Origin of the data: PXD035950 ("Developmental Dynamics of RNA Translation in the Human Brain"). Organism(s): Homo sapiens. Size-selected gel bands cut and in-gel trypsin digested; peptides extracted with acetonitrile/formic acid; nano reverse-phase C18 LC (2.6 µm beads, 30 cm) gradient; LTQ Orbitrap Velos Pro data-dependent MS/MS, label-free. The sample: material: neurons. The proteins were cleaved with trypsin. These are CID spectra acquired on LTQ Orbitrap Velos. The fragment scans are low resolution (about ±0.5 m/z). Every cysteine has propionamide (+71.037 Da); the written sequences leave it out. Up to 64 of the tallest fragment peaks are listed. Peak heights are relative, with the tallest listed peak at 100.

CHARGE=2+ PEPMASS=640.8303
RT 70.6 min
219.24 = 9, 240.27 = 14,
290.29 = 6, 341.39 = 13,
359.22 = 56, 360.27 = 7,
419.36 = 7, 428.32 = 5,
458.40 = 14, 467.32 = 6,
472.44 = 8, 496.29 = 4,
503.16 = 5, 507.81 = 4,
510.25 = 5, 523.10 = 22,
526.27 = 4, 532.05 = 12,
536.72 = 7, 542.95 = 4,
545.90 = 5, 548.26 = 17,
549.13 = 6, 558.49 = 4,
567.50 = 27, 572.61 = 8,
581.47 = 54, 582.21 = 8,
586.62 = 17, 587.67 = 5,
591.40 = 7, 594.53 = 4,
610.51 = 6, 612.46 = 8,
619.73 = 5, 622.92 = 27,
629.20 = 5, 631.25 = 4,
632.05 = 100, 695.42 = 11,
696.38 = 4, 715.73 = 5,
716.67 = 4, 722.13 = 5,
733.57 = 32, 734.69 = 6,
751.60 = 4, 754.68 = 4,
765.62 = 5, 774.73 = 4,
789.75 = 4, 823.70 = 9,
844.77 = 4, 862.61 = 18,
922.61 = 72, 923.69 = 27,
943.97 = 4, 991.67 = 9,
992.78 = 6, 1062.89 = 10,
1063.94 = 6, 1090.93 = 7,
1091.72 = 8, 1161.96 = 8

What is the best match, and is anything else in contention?
FAAEEFKVPAAT
Assignment confidence: 99%

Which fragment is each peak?
* 632.05 = precursor-H2O++
* 922.61 = b8
* 359.22 = y4
* 581.47 = b11++
* 733.57 = y7
* 567.50 = y11++
* 923.69 = b8 isotope
* 523.10 = y10-H2O++
* 862.61 = y8
* 548.26 = b5
* 586.62 = y6
* 458.40 = y5
* 341.39 = y4-H2O
* 532.05 = y10++
* 695.42 = b6
* 823.70 = b7
* 219.24 = b2
* 991.67 = y9
* 360.27 = y4 isotope
* 419.36 = b4
* 290.29 = b3
* 992.78 = y9 isotope
* 734.69 = y7 isotope
* 549.13 = b5 isotope
* 587.67 = y6 isotope
* 696.38 = b6 isotope